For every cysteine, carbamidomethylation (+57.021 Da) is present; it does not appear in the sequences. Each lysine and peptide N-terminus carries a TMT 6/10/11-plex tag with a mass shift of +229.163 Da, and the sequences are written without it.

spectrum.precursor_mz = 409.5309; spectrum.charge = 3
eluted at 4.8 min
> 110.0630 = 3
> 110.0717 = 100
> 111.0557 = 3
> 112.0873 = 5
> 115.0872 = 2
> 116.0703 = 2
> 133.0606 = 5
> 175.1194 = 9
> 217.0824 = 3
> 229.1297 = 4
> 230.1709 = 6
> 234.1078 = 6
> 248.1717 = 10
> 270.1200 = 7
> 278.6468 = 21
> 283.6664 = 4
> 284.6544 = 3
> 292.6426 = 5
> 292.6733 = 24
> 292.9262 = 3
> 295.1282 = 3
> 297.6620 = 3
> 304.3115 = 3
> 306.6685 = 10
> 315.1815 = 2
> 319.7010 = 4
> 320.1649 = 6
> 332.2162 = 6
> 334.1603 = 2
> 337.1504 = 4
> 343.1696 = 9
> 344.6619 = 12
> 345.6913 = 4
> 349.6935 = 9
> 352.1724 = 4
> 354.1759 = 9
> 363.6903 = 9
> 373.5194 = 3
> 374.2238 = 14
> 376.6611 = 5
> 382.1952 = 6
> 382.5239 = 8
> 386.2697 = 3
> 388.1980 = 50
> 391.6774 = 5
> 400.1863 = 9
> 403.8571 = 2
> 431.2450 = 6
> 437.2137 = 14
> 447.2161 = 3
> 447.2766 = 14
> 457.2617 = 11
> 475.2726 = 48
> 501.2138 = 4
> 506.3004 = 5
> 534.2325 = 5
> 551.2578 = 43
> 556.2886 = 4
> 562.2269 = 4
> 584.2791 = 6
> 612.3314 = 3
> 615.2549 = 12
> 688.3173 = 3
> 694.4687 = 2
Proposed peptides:
#1 SGTHNM(+31.99)YR, probability 0.90
Precursor mass error: -0.3 ppm; Explained intensity: 41%; Bonds covered: 5 of 7; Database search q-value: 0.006; Measured neutral mass: 1225.571 Da; Residues whose order the peaks leave open: S1-G2, M6-Y7
Assigned peaks:
* 110.07 = immonium H
* 112.09 = immonium R-NH3
* 175.12 = y1
* 230.17 = cleaved tag
* 297.66 = b4-H2O++
* 306.67 = b4++
* 363.69 = b5++
* 374.22 = b2
* 376.66 = y5++
* 403.86 = precursor-NH3+++
* 447.28 = a3
* 457.26 = b3-H2O
* 475.27 = b3
* 501.21 = y3
* 612.33 = b4
* 615.25 = y4

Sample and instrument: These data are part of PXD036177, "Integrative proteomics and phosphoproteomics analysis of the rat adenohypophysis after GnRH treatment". In terms of species, the sample is from Rattus norvegicus. Experimental condition: material: adenohypophysis; multiplexed conditions: negative control and GnRH (gonadorelin) treated. Enzyme used for proteolysis: trypsin. Note that the data were acquired on Q Exactive HF with HCD fragmentation.